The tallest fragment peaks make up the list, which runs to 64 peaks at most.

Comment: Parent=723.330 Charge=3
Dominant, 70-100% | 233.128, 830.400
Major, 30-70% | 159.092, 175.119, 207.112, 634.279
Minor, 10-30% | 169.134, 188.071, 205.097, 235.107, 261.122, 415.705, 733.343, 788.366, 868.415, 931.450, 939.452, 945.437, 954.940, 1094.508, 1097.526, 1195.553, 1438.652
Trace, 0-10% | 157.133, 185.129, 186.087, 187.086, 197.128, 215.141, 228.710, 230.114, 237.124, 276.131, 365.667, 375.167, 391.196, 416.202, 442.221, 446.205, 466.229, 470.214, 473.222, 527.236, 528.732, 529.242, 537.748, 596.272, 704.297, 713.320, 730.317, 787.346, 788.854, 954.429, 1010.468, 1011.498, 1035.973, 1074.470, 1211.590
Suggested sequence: PYGGAFHGWTYTPVNETDR
Estimated confidence: confident, 99%
Lower-ranked matches: nothing close
Monoisotopic mass: 2166.9759 Da | Matched intensity: 65% | Bonds covered: 15 of 18 | Organism: Caulobacter vibrioides | Order not shown by the fragments: N15-E16, T17-D18
Annotated peaks: immonium W (159.09), int. PV-CO (169.13), y1 (175.12), int. GGA (186.09), int. PV (197.13), a2 (233.13), b2 (261.12), b7++ (365.67), b4 (375.17), y3 (391.20), y7++ (415.71), b5 (446.21), y8++ (466.23), b10-H2O++ (528.73), b10++ (537.75), y5 (634.28), b7 (730.32), y6 (733.34), b8 (787.35), y13++ (788.37), y7 (830.40), y8 (931.45), y17-H2O++ (945.44), y17++ (954.43), y18++ (1035.97), b10 (1074.47), y9 (1094.51), y10 (1195.55), y12 (1438.65)

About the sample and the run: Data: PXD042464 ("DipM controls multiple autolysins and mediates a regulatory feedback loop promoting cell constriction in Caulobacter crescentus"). Species sampled: Caulobacter vibrioides. Proteolysis was carried out with trypsin. Mass spectrometer Q Exactive Plus, fragmentation HCD.